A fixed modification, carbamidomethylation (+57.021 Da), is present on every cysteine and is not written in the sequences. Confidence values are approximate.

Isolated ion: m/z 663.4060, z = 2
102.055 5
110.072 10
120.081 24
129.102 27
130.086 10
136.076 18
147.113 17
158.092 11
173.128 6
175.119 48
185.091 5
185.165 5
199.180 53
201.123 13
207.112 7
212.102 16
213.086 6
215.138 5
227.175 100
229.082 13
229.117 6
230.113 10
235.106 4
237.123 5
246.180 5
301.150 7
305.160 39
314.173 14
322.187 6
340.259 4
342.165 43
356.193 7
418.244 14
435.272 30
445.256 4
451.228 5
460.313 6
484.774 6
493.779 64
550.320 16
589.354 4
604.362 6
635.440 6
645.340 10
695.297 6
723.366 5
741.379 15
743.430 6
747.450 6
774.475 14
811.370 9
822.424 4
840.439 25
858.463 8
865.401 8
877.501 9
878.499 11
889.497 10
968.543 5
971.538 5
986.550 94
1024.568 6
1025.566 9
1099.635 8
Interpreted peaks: 147.113 [y1], 246.180 [y2], 460.313 [y4], 589.354 [y5], 774.475 [y7], 889.497 [y8], 445.256 [y8^2+], 986.550 [y9], 493.779 [y9^2+], 1099.635 [y10], 550.320 [y10^2+], 227.175 [b2], 340.259 [b3], 129.102 [y1-H2O], 130.086 [y1-NH3], 968.543 [y9-H2O], 484.774 [y9-H2O^2+], 199.180 [a2], 185.091 [internal-PD-CO], 213.086 [internal-PD], 215.138 [internal-TL], 301.150 [internal-DGK], 102.055 [Imm-E]
Call: LLIPDGKETLVK
Confidence in the match: 99%
Not ruled out: none
Theoretical neutral mass: 1324.7966 Da; Bond coverage: 8 of 11; Observed mass: 1324.797 Da; Residues the ladder does not order: G6-K7, T9-L10

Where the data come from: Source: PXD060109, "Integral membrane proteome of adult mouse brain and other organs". The sample originates from Mus musculus. Recorded for this sample: genotype: wild type; material: lung; extract: integral membrane fraction (carbonate-extracted); time: adult. Protease for the digest: trypsin.